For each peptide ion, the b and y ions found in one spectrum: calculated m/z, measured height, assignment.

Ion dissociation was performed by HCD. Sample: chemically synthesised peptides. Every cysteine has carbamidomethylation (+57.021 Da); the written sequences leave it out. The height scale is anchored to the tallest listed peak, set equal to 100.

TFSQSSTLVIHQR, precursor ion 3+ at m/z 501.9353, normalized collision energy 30
(1040.585, 64) (y9)
(953.553, 27) (y8)
(866.521, 20) (y7)
(765.473, 32) (y6)
(701.875, 8) (y12^2)
(665.344, 5) (b12^2)
(652.389, 59) (y5)
(628.341, 100) (y11^2)
(584.825, 9) (y10^2)
(553.320, 71) (y4)
(520.796, 41) (y9^2)
(440.236, 63) (y3)
(433.764, 13) (y7^2)
(383.240, 5) (y6^2)
(336.155, 4) (b3)
(326.698, 9) (y5^2)
(303.178, 20) (y2)
(277.164, 9) (y4^2)
(249.123, 41) (b2)
(220.622, 8) (y3^2)
(175.119, 15) (y1)

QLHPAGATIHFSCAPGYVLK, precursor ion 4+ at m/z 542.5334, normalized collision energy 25
(1141.571, 4) (y10)
(994.503, 8) (y9)
(954.465, 1) (b18^2)
(907.471, 4) (y8)
(904.930, 1) (b17^2)
(894.959, 14) (y17^2)
(889.489, 1) (b9)
(846.432, 4) (y16^2)
(823.399, 3) (b16^2)
(810.914, 16) (y15^2)
(782.403, 1) (y14^2)
(746.362, 19) (b14^2)
(710.843, 23) (b13^2)
(696.361, 1) (y12^2)
(680.356, 3) (y19^3)
(676.403, 100) (y6)
(675.357, 1) (b7)
(642.661, 4) (y18^3)
(639.819, 4) (y11^2)
(630.828, 16) (b12^2)
(596.975, 18) (y17^3)
(587.312, 4) (b11^2)
(579.350, 19) (y5)
(571.289, 1) (y10^2)
(522.329, 3) (y4)
(513.778, 3) (b10^2)
(474.231, 4) (b13^3)
(420.888, 2) (b12^3)
(391.877, 1) (b11^3)
(379.209, 11) (b3)
(374.224, 1) (y7^2)
(359.265, 4) (y3)
(342.854, 2) (b10^3)
(338.705, 59) (y6^2)
(302.664, 1) (b6^2)
(274.153, 3) (b5^2)
(260.197, 6) (y2)
(147.113, 6) (y1)

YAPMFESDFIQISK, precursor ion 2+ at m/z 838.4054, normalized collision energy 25
(1512.740, 1) (y13)
(1442.666, 1) (b12)
(1441.703, 6) (y12)
(1344.650, 3) (y11)
(1329.582, 1) (b11)
(1213.610, 14) (y10)
(1201.523, 1) (b10)
(1088.439, 1) (b9)
(1066.542, 7) (y9)
(941.371, 1) (b8)
(937.499, 6) (y8)
(850.467, 2) (y7)
(826.344, 1) (b7)
(756.874, 4) (y13^2)
(739.312, 1) (b6)
(735.440, 2) (y6)
(721.355, 100) (y12^2)
(672.829, 1) (y11^2)
(610.269, 1) (b5)
(607.309, 1) (y10^2)
(588.372, 1) (y5)
(475.287, 2) (y4)
(463.201, 1) (b4)
(347.229, 2) (y3)
(332.160, 2) (b3)
(235.108, 3) (b2)
(234.145, 4) (y2)
(147.113, 1) (y1)

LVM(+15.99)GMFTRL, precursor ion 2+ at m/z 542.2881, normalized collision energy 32
(970.485, 10) (y8)
(871.416, 100) (y7)
(724.381, 26) (y6)
(695.326, 2) (b6)
(667.360, 4) (y5)
(536.319, 21) (y4)
(485.746, 5) (y8^2)
(436.212, 12) (y7^2)
(389.251, 7) (y3)
(360.195, 2) (b3)
(288.203, 5) (y2)
(213.160, 44) (b2)
(132.102, 1) (y1)

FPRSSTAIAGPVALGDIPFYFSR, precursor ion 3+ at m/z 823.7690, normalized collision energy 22
(1285.658, 14) (y11)
(1255.679, 9) (b13)
(1214.620, 27) (y10)
(1184.642, 11) (b12)
(1101.536, 88) (y9)
(1044.515, 20) (y8)
(988.521, 24) (b10)
(931.500, 13) (b9)
(929.488, 12) (y7)
(860.462, 8) (b8)
(827.452, 37) (b17^2)
(816.404, 100) (y6)
(805.422, 9) (y15^2)
(770.910, 34) (b16^2)
(769.904, 6) (y14^2)
(741.393, 15) (y13^2)
(719.351, 7) (y5)
(713.396, 13) (b15^2)
(684.885, 52) (b14^2)
(643.332, 7) (y11^2)
(628.343, 94) (b13^2)
(607.814, 7) (y10^2)
(592.825, 39) (b12^2)
(543.291, 9) (b11^2)
(409.219, 13) (y3)
(408.706, 18) (y6^2)
(262.151, 5) (y2)

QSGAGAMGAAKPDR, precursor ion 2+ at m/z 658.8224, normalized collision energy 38
(1188.579, 17) (y13)
(1101.547, 47) (y12)
(1044.526, 14) (y11)
(973.488, 63) (y10)
(916.467, 24) (y9)
(845.430, 68) (y8)
(714.389, 100) (y7)
(657.368, 18) (y6)
(594.793, 5) (y13^2)
(586.331, 31) (y5)
(551.277, 4) (y12^2)
(522.766, 2) (y11^2)
(515.294, 20) (y4)
(487.248, 7) (y10^2)
(472.215, 3) (b6)
(458.737, 5) (y9^2)
(423.219, 15) (y8^2)
(401.178, 2) (b5)
(387.199, 68) (y3)
(357.698, 9) (y7^2)
(344.156, 9) (b4)
(290.146, 4) (y2)
(273.119, 17) (b3)
(216.098, 22) (b2)
(175.119, 63) (y1)

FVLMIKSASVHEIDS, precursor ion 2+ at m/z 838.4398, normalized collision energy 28
(1316.651, 14) (y12)
(1213.676, 17) (b11)
(1185.611, 15) (y11)
(1072.527, 32) (y10)
(944.432, 14) (y9)
(785.919, 62) (b14^2)
(728.405, 47) (b13^2)
(715.371, 43) (y13^2)
(671.863, 100) (b12^2)
(607.342, 25) (b11^2)
(600.262, 22) (y5)
(491.269, 28) (b4)
(360.228, 44) (b3)
(247.144, 37) (b2)

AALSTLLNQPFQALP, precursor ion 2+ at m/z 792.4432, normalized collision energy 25
(1468.816, 36) (b14)
(1355.732, 95) (b13)
(1156.636, 19) (b11)
(912.515, 100) (b9)
(670.413, 29) (b7)
(557.329, 46) (b6)
(343.198, 18) (b4)
(256.166, 32) (b3)
(229.155, 34) (y2)
(116.071, 100) (y1)

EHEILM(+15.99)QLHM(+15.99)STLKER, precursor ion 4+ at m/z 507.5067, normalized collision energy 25
(759.892, 28) (y12^2)
(703.350, 40) (y11^2)
(629.832, 40) (y10^2)
(587.639, 76) (y14^3)
(565.803, 32) (y9^2)
(544.625, 29) (y13^3)
(509.261, 100) (y8^2)
(506.930, 93) (y12^3)
(469.236, 22) (y11^3)
(449.210, 7) (b7^2)
(440.731, 9) (y7^2)
(396.151, 10) (b3)
(385.181, 10) (b6^2)
(267.109, 53) (b2)
(175.119, 7) (y1)

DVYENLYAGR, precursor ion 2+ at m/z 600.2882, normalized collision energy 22
(1025.457, 1) (b9)
(985.474, 80) (y8)
(968.436, 7) (b8)
(897.399, 3) (b7)
(822.410, 53) (y7)
(734.336, 16) (b6)
(693.368, 63) (y6)
(621.251, 6) (b5)
(579.325, 20) (y5)
(542.775, 2) (y9^2)
(507.209, 12) (b4)
(493.241, 100) (y8^2)
(466.241, 59) (y4)
(411.709, 1) (y7^2)
(378.166, 20) (b3)
(347.188, 1) (y6^2)
(303.178, 23) (y3)
(232.140, 15) (y2)
(215.103, 40) (b2)
(175.119, 2) (y1)

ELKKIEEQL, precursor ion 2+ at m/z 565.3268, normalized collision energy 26
(998.552, 17) (b8)
(887.520, 57) (y7)
(870.493, 52) (b7)
(759.425, 45) (y6)
(741.451, 28) (b6)
(631.330, 8) (y5)
(612.408, 22) (b5)
(518.246, 10) (y4)
(500.806, 76) (y8^2)
(499.779, 100) (b8^2)
(499.324, 14) (b4)
(444.263, 52) (y7^2)
(435.750, 24) (b7^2)
(389.203, 18) (y3)
(260.160, 40) (y2)
(243.134, 69) (b2)
(132.102, 21) (y1)

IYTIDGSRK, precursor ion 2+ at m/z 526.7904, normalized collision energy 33
(939.489, 25) (y8)
(906.468, 1) (b8)
(776.426, 100) (y7)
(675.378, 32) (y6)
(562.294, 50) (y5)
(470.248, 15) (y8^2)
(453.738, 1) (b8^2)
(447.267, 41) (y4)
(390.246, 1) (y3)
(388.717, 12) (y7^2)
(378.202, 11) (b3)
(338.193, 3) (y6^2)
(303.214, 1) (y2)
(281.651, 1) (y5^2)
(277.155, 28) (b2)
(147.113, 2) (y1)

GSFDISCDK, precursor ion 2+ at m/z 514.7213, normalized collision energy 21
(884.382, 39) (y7)
(882.330, 2) (b8)
(737.313, 90) (y6)
(622.286, 52) (y5)
(607.272, 4) (b6)
(520.240, 23) (b5)
(509.202, 97) (y4)
(486.211, 10) (y8^2)
(442.695, 100) (y7^2)
(422.170, 13) (y3)
(407.156, 31) (b4)
(292.129, 5) (b3)
(262.140, 4) (y2)
(147.113, 4) (y1)
(145.061, 21) (b2)

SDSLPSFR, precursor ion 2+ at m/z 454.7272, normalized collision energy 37
(821.415, 2) (y7)
(706.388, 20) (y6)
(619.356, 6) (y5)
(506.272, 100) (y4)
(409.219, 10) (y3)
(403.182, 1) (b4)
(322.187, 4) (y2)
(310.182, 1) (y5^2)
(290.098, 20) (b3)
(253.640, 8) (y4^2)
(203.066, 39) (b2)
(175.119, 19) (y1)